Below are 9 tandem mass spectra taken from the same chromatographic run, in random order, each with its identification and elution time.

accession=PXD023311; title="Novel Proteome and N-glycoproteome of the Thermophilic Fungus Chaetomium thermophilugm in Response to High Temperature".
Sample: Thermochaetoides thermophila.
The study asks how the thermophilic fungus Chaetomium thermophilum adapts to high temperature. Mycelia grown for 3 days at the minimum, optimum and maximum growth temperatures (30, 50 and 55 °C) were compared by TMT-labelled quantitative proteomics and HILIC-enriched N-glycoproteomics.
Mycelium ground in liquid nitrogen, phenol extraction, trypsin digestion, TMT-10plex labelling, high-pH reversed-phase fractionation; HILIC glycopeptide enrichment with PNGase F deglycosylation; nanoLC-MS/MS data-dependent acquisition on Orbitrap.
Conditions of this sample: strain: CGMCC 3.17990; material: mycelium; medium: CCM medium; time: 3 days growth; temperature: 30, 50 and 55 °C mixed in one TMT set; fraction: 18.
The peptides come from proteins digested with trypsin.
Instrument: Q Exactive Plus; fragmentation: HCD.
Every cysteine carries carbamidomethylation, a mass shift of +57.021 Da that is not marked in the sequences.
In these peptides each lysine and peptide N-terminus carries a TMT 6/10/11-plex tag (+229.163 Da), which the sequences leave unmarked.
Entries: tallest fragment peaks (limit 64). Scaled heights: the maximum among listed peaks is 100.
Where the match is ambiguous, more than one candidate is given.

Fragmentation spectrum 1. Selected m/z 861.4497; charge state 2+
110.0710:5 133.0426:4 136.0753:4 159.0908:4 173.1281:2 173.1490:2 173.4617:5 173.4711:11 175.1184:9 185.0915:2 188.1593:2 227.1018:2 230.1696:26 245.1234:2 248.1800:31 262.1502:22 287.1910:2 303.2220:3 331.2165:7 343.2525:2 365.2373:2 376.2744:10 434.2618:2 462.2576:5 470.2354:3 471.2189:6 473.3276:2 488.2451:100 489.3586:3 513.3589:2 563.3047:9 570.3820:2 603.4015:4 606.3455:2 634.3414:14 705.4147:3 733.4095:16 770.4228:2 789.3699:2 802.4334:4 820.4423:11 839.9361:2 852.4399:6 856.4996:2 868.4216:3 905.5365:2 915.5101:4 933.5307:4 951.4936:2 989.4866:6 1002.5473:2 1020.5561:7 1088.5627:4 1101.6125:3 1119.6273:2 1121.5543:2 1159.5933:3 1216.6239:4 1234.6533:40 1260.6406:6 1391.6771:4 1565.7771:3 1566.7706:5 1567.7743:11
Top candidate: TMTAVSLSVDPESR
Estimated confidence: 99%
Labelled peaks: 175.1184 = y1 +R; 262.1502 = y2 +S; 488.2451 = y4 +PE; 789.3699 = y7 +SVD; 989.4866 = y9 +SL; 1088.5627 = y10 +V; 1159.5933 = y11 +A; 1260.6406 = y12 +T; 1391.6771 = y13 +M; 331.2165 = b1 +T; 462.2576 = b2 +M; 563.3047 = b3 +T; 634.3414 = b4 +A; 733.4095 = b5 +V; 820.4423 = b6 +S; 933.5307 = b7 +L; 1020.5561 = b8 +S; 1119.6273 = b9 +V; 1234.6533 = b10 +D; 245.1234 = y2-17; 470.2354 = y4-18; 471.2189 = y4-17; 802.4334 = b6-18; 915.5101 = b7-18; 1002.5473 = b8-18; 1101.6125 = b9-18; 303.2220 = a1; 434.2618 = a2; 606.3455 = a4; 705.4147 = a5; 905.5365 = a7; 852.4399 = precursor-18(2+); 227.1018 = int(PE); 230.1696 = intact tag
RT (min): 21.8

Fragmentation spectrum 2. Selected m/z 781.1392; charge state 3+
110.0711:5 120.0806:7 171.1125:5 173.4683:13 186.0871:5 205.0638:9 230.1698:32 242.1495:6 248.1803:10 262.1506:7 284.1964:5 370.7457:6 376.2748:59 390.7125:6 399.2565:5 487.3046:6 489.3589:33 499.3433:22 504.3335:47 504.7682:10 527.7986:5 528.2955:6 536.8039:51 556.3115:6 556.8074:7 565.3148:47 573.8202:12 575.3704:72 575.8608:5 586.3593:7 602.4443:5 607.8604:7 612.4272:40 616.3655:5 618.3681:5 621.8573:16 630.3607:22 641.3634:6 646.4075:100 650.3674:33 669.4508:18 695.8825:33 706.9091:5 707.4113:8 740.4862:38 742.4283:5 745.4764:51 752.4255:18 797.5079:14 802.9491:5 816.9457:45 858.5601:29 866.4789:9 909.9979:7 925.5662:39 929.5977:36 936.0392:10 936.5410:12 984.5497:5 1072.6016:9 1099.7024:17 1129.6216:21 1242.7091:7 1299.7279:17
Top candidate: LGVIGAGQM[+15.9949]GLGIALVAAQK
Estimated confidence: 99%
Labelled peaks: 376.2748 = y1 +K; 504.3335 = y2 +Q; 575.3704 = y3 +A; 646.4075 = y4 +A; 745.4764 = y5 +V; 858.5601 = y6 +L; 929.5977 = y7 +A; 1099.7024 = y9 +GI; 499.3433 = b3 +LGV; 612.4272 = b4 +I; 669.4508 = b5 +G; 740.4862 = b6 +A; 797.5079 = b7 +G; 925.5662 = b8 +Q; 1072.6016 = b9 +M[+15.9949]; 1129.6216 = b10 +G; 1242.7091 = b11 +L; 1299.7279 = b12 +G; 487.3046 = y2-17; 171.1125 = int(IG); 186.0871 = int(GQ); 205.0638 = int(M[+15.9949]G); 242.1495 = int(IGA); 284.1964 = int(LGI); 230.1698 = intact tag
RT (min): 32.9

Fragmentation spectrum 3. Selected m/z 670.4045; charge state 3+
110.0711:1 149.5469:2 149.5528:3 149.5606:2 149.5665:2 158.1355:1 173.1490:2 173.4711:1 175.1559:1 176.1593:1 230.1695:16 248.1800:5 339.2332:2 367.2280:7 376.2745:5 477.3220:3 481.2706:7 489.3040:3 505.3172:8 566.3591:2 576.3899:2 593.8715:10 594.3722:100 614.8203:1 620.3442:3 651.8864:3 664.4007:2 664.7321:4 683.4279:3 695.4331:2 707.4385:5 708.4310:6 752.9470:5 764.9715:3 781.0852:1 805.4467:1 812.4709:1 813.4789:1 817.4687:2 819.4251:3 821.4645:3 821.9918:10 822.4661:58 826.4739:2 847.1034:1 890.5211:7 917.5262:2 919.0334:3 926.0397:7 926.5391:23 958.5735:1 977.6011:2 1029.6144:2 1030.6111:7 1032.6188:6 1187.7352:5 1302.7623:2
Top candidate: HNIIDPIKDEK
Estimated confidence: 99%
Labelled peaks: 376.2745 = y1 +K; 505.3172 = y2 +E; 620.3442 = y3 +D; 977.6011 = y4 +K; 489.3040 = y4(2+); 1187.7352 = y6 +PI; 594.3722 = y6(2+); 1302.7623 = y7 +D; 651.8864 = y7(2+); 708.4310 = y8(2+) +I; 764.9715 = y9(2+) +I; 821.9918 = y10(2+) +N; 367.2280 = b1 +H; 481.2706 = b2 +N; 707.4385 = b4 +II; 822.4661 = b5 +D; 695.4331 = b8(2+) +PIK; 752.9470 = b9(2+) +D; 817.4687 = b10(2+) +E; 813.4789 = y10-17(2+); 805.4467 = b5-17; 339.2332 = a1; 566.3591 = a3; 664.4007 = precursor-18(3+); 664.7321 = precursor-17(3+); 683.4279 = int(DPIK); 812.4709 = int(PIKDE); 110.0711 = imm(H); 230.1695 = intact tag
RT (min): 16.5

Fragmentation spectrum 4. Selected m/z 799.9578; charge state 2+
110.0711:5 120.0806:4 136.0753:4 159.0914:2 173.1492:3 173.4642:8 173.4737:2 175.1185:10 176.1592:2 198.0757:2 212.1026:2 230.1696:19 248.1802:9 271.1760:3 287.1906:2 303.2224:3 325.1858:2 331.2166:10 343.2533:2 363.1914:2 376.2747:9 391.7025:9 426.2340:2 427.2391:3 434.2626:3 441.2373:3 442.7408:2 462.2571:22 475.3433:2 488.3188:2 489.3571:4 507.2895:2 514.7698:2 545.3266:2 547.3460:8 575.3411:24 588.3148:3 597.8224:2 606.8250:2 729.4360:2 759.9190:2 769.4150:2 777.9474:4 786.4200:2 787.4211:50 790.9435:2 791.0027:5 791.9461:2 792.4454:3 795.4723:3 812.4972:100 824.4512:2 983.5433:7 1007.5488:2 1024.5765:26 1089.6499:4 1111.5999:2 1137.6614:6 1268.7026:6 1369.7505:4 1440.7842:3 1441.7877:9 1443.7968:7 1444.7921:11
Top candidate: TMLPDPVQTVLR
Estimated confidence: 99%
Labelled peaks: 175.1185 = y1 +R; 488.3188 = y4 +TVL; 812.4972 = y7 +PVQ; 1024.5765 = y9 +PD; 1137.6614 = y10 +L; 1268.7026 = y11 +M; 331.2166 = b1 +T; 462.2571 = b2 +M; 575.3411 = b3 +L; 787.4211 = b5 +PD; 983.5433 = b7 +PV; 1111.5999 = b8 +Q; 271.1760 = y2-17; 795.4723 = y7-17; 1007.5488 = y9-17; 769.4150 = b5-18; 303.2224 = a1; 434.2626 = a2; 547.3460 = a3; 325.1858 = int(PVQ); 426.2340 = int(PVQT); 230.1696 = intact tag
RT (min): 28.5

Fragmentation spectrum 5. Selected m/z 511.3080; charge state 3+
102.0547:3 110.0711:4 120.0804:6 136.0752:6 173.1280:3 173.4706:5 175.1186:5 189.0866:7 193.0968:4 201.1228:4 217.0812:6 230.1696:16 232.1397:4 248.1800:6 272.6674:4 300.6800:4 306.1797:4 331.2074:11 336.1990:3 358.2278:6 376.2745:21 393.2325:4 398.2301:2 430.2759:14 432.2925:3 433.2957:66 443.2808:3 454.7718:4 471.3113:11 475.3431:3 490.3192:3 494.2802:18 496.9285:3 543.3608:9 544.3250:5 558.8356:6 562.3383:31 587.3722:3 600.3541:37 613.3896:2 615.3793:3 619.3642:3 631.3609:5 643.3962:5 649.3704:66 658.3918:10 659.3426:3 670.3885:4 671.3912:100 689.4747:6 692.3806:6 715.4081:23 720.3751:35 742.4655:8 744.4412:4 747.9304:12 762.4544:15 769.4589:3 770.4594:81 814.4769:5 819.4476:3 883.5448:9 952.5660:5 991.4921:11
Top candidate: QLEAVLSEGK
Estimated confidence: 99%
Labelled peaks: 376.2745 = y1 +K; 433.2957 = y2 +G; 562.3383 = y3 +E; 649.3704 = y4 +S; 762.4544 = y5 +L; 358.2278 = b1 +Q; 471.3113 = b2 +L; 600.3541 = b3 +E; 671.3912 = b4 +A; 770.4594 = b5 +V; 883.5448 = b6 +L; 544.3250 = y3-18; 272.6674 = y3-18(2+); 631.3609 = y4-18; 744.4412 = y5-18; 952.5660 = b7-18; 643.3962 = a4; 742.4655 = a5; 173.1280 = int(LS-28); 189.0866 = int(SE-28); 201.1228 = int(LS); 217.0812 = int(SE); 102.0547 = imm(E); 230.1696 = intact tag
RT (min): 24.2

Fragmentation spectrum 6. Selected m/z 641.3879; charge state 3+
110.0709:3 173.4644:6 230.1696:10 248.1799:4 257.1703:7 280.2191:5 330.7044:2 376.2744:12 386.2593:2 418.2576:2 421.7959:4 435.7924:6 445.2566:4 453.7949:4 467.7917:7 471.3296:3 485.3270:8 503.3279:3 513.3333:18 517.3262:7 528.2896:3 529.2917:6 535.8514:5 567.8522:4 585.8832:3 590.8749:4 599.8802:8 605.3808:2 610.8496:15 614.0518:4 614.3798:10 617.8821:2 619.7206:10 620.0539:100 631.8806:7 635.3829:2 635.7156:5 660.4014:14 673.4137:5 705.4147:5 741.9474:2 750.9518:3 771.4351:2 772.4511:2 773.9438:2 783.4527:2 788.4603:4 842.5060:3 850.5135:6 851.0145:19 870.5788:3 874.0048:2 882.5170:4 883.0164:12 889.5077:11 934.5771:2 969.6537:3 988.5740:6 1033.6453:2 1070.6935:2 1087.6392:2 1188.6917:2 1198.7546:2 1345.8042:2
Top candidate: KM[+15.9949]TVVTQFHK
Estimated confidence: 99%
Labelled peaks: 376.2744 = y1 +K; 513.3333 = y2 +H; 257.1703 = y2(2+); 660.4014 = y3 +F; 330.7044 = y3(2+); 788.4603 = y4 +Q; 889.5077 = y5 +T; 445.2566 = y5(2+); 988.5740 = y6 +V; 1087.6392 = y7 +V; 1188.6917 = y8 +T; 418.2576 = b3(2+) +KM[+15.9949]T; 934.5771 = b4 +V; 467.7917 = b4(2+); 1033.6453 = b5 +V; 517.3262 = b5(2+); 567.8522 = b6(2+) +T; 631.8806 = b7(2+) +Q; 705.4147 = b8(2+) +F; 773.9438 = b9(2+) +H; 771.4351 = y4-17; 870.5788 = b4-64; 969.6537 = b5-64; 1070.6935 = b6-64; 1198.7546 = b7-64; 620.0539 = precursor-64(3+); 635.3829 = precursor-18(3+); 635.7156 = precursor-17(3+); 110.0709 = imm(H); 230.1696 = intact tag
RT (min): 14.0

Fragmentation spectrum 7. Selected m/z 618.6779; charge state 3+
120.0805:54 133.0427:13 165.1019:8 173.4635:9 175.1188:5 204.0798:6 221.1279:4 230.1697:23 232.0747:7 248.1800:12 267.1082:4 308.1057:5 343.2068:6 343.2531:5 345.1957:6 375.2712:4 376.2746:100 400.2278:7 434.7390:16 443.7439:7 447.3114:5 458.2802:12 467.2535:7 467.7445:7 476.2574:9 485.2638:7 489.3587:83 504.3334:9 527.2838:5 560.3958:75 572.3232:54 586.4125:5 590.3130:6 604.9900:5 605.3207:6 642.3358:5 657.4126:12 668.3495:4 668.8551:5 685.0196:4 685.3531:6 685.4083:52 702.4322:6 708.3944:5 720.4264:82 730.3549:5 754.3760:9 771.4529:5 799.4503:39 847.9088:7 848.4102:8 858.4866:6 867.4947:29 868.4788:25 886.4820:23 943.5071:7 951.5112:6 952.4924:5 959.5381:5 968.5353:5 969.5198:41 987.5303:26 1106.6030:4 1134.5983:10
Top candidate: LDNLNSTFCAIK
Estimated confidence: 99%
Labelled peaks: 376.2746 = y1 +K; 489.3587 = y2 +I; 560.3958 = y3 +A; 720.4264 = y4 +C; 867.4947 = y5 +F; 968.5353 = y6 +T; 343.2531 = b1 +L; 458.2802 = b2 +D; 572.3232 = b3 +N; 685.4083 = b4 +L; 799.4503 = b5 +N; 886.4820 = b6 +S; 987.5303 = b7 +T; 1134.5983 = b8 +F; 951.5112 = y6-17; 476.2574 = y6-17(2+); 868.4788 = b6-18; 969.5198 = b7-18; 657.4126 = a4; 771.4529 = a5; 858.4866 = a6; 959.5381 = a7; 1106.6030 = a8; 204.0798 = int(CA-28); 232.0747 = int(CA); 308.1057 = int(FC); 120.0805 = imm(F); 133.0427 = imm(C(cam)); 230.1697 = intact tag
RT (min): 27.8

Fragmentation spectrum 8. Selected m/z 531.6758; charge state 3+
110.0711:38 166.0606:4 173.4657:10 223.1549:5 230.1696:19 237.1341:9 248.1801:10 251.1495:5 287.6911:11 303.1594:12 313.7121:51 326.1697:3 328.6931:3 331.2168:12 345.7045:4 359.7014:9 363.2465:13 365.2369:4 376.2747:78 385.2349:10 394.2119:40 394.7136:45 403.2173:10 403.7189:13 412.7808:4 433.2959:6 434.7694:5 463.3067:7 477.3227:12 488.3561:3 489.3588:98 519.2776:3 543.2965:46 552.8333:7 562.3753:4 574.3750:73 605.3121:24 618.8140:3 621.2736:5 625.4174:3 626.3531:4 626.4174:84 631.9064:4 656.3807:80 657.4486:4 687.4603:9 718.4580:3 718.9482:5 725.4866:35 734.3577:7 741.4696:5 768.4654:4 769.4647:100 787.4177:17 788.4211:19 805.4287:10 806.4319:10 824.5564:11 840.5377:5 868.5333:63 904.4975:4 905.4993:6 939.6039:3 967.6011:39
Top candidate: TPDILVVHLK
Estimated confidence: 99%
Labelled peaks: 376.2747 = y1 +K; 489.3588 = y2 +L; 626.4174 = y3 +H; 313.7121 = y3(2+); 725.4866 = y4 +V; 363.2465 = y4(2+); 824.5564 = y5 +V; 412.7808 = y5(2+); 631.9064 = y9(2+); 331.2168 = b1 +T; 543.2965 = b3 +PD; 656.3807 = b4 +I; 769.4647 = b5 +L; 868.5333 = b6 +V; 967.6011 = b7 +V; 552.8333 = b8(2+) +H; 574.3750 = y8-18(2+); 741.4696 = a5; 840.5377 = a6; 939.6039 = a7; 223.1549 = int(HL-28); 237.1341 = int(VH); 251.1495 = int(HL); 326.1697 = int(PDI); 110.0711 = imm(H); 230.1696 = intact tag
RT (min): 25.1

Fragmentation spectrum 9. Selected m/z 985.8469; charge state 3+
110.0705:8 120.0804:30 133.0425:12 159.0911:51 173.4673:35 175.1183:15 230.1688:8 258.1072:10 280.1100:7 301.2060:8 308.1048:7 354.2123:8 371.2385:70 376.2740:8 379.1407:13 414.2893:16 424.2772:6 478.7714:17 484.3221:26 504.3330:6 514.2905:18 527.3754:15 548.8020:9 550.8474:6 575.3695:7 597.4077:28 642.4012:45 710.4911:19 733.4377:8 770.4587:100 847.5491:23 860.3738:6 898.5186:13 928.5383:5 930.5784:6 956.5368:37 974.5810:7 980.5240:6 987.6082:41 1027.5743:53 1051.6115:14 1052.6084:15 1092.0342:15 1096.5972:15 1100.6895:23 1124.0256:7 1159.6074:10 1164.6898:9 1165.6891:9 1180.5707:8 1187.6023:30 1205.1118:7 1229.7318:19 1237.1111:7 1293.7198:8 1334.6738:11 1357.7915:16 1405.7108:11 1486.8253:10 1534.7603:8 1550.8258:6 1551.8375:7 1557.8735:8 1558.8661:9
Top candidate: ALIDQWACFAEQELGM[+15.9949]HLLLPVR
Estimated confidence: 99%
Labelled peaks: 175.1183 = y1 +R; 371.2385 = y3 +PV; 484.3221 = y4 +L; 597.4077 = y5 +L; 710.4911 = y6 +L; 847.5491 = y7 +H; 424.2772 = y7(2+); 1051.6115 = y9 +GM[+15.9949]; 1164.6898 = y10 +L; 1293.7198 = y11 +E; 1550.8258 = y13 +EQ; 301.2060 = b1 +A; 414.2893 = b2 +L; 527.3754 = b3 +I; 642.4012 = b4 +D; 770.4587 = b5 +Q; 956.5368 = b6 +W; 1027.5743 = b7 +A; 1187.6023 = b8 +C; 1334.6738 = b9 +F; 1405.7108 = b10 +A; 1534.7603 = b11 +E; 354.2123 = y3-17; 987.6082 = y9-64; 1100.6895 = y10-64; 1229.7318 = y11-64; 1357.7915 = y12-64; 1486.8253 = y13-64; 1557.8735 = y14-64; 928.5383 = a6; 1159.6074 = a8; 258.1072 = int(EQ); 280.1100 = int(CF-28); 308.1048 = int(CF); 379.1407 = int(ACF); 110.0705 = imm(H); 120.0804 = imm(F); 133.0425 = imm(C(cam)); 159.0911 = imm(W); 230.1688 = intact tag; 1052.6084 = y9 13C; 1165.6891 = y10 13C; 1551.8375 = y13 13C; 1558.8661 = y14-64 13C
RT (min): 38.2